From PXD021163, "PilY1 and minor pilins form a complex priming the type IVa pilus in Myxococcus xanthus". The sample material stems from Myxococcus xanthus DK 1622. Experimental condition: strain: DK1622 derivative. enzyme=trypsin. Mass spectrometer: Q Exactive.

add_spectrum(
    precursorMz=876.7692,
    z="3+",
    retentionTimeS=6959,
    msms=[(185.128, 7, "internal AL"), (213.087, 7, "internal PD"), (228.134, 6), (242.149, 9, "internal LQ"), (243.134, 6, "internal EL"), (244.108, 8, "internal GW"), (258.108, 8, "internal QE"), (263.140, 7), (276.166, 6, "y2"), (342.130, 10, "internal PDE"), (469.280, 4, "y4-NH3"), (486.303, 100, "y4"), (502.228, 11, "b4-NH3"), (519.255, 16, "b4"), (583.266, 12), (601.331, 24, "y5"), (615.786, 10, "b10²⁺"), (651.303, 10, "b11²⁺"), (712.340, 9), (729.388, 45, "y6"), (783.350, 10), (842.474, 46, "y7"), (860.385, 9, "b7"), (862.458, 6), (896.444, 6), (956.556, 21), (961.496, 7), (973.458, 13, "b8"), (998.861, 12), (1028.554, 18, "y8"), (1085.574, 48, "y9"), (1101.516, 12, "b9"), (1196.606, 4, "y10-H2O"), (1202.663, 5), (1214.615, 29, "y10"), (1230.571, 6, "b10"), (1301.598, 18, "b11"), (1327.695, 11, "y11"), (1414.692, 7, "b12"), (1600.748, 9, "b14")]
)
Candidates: {"KDFQPDELQEALEGWLQDPLTR": "99%"}
Mass error: -0.4 ppm
Backbone bonds with an ion: 14 of 21
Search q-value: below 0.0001
From protein: FKBP-type peptidyl-prolyl isomerase, trigger factor family (MXAN_1178, Q1DD35)
Protein positions: 304-325
Species: Myxococcus xanthus
Neutral mass: 2627.286 Da
Order not shown by the fragments: K1-Q4, P5-E7, P19-L20, T21-R22